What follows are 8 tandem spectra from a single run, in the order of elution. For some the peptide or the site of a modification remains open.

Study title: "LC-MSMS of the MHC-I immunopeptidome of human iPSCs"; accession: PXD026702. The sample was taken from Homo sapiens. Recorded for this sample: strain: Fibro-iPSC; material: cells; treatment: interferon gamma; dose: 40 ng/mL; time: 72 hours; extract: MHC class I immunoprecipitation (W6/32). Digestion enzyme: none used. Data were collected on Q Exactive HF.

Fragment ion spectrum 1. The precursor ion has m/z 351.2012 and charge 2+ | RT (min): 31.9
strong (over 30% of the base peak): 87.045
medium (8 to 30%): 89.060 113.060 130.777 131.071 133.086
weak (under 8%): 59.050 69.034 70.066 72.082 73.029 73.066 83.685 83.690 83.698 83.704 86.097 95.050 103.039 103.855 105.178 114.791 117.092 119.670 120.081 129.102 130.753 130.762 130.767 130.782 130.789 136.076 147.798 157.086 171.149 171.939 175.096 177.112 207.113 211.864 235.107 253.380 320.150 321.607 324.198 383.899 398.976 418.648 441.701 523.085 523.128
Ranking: not identified

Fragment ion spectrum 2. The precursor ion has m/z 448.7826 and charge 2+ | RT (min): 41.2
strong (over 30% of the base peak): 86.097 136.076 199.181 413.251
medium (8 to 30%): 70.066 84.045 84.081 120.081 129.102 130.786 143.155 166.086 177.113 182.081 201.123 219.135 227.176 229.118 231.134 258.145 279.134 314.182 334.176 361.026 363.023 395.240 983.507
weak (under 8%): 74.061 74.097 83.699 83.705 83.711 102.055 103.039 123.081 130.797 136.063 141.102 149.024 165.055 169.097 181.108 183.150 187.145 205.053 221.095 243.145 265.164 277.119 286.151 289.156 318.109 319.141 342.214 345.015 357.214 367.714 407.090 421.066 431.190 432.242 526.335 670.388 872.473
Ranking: unknown

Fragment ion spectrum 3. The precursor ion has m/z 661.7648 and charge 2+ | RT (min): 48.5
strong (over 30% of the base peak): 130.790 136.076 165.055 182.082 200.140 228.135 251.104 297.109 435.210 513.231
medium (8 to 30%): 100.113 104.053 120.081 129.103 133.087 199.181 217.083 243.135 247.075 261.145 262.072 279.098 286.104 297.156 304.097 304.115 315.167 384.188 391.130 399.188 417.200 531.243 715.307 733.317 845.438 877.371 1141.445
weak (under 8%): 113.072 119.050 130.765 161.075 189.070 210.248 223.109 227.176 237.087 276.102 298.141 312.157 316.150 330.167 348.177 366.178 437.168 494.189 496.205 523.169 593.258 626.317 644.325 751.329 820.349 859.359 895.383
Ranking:
* VGYGTDSASGMDY	highly likely, 90%
Calculated monoisotopic mass: 1321.5132 Da
Bonds covered: 5 of 12
Protein: Dipeptidyl peptidase 1 (CTSC, P53634)
Taxon: Homo sapiens
Residues the ladder does not order: V1-D6, S7-A8, S9-G10
Fragment matches: y1 182.08 | y2 297.11 | b6 593.26 | b8 751.33 | b10 895.38 | b12 1141.45 | y2-H2O 279.10 | b8-H2O 733.32 | b9-H2O 820.35 | b10-H2O 877.37 | a2 129.10 | int. SGM 276.10 | int. TDS-H2O 286.10 | int. GMD 304.10 | int. TDS 304.12 | int. SGMD 391.13 | int. YGTD 437.17 | imm. M 104.05 | imm. Y 136.08

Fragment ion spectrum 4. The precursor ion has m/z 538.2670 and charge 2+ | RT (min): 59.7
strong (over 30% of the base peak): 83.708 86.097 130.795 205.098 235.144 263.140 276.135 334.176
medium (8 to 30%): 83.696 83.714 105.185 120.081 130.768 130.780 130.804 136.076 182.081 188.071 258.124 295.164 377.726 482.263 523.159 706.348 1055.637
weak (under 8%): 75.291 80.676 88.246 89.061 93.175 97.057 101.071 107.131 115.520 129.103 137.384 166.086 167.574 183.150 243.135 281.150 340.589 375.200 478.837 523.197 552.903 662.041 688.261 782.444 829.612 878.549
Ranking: not identified

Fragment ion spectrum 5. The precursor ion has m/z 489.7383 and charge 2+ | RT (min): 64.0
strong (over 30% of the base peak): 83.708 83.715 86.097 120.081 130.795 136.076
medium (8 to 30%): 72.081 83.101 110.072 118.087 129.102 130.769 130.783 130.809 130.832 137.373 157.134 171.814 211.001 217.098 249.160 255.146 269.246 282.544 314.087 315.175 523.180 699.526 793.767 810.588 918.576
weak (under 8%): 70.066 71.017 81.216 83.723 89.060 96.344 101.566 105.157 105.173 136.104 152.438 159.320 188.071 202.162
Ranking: unknown

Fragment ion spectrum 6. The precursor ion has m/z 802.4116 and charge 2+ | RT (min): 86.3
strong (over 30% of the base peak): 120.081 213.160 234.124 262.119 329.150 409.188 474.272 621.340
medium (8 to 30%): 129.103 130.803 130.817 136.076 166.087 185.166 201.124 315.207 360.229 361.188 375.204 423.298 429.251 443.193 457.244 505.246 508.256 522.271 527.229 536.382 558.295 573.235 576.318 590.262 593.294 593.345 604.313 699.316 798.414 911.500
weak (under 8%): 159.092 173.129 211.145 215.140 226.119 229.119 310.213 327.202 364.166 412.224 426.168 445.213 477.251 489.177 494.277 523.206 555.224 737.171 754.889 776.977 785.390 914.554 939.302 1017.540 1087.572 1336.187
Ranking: none found

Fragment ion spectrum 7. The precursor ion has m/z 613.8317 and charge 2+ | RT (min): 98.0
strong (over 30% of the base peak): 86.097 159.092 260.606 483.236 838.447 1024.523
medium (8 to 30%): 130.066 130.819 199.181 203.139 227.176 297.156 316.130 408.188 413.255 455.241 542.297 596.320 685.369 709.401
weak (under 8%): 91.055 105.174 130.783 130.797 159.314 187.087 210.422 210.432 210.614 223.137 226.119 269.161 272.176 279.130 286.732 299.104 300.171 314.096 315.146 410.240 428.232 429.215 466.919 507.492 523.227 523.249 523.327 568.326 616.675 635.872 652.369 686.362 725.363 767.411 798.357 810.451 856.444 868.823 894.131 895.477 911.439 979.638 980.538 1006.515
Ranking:
* LLWEPAGAWLA	highly likely, 90%
Calculated monoisotopic mass: 1225.6495 Da
Bonds covered: 6 of 10
Protein: Fibulin-2 (FBLN2, P98095)
Taxon: Homo sapiens
Residues the ladder does not order: P5-G7, L10-A11
Fragment matches: y2 203.14 | y7 685.37 | b2 227.18 | b3 413.26 | b4 542.30 | b7 767.41 | b8 838.45 | b9 1024.52 | b9-H2O 1006.52 | a2 199.18 | a8 810.45 | int. PAG 226.12 | int. LW-CO 272.18 | int. PAGA 297.16 | int. LW 300.17 | int. GAW 315.15 | int. WE 316.13 | int. GAWL 428.23 | int. LWE 429.22 | int. PAGAW 483.24 | int. PAGAWL 596.32 | imm. L/I 86.10 | imm. W 159.09

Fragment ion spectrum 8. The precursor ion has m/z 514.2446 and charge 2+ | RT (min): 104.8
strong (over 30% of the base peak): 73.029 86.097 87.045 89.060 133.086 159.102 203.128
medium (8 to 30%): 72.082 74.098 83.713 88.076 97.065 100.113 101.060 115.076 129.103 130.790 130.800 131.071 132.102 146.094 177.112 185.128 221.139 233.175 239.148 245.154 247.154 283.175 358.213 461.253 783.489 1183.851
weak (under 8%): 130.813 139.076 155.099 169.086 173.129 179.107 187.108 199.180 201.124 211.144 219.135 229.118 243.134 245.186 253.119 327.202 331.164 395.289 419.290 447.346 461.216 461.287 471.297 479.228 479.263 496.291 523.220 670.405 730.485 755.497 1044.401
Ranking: unknown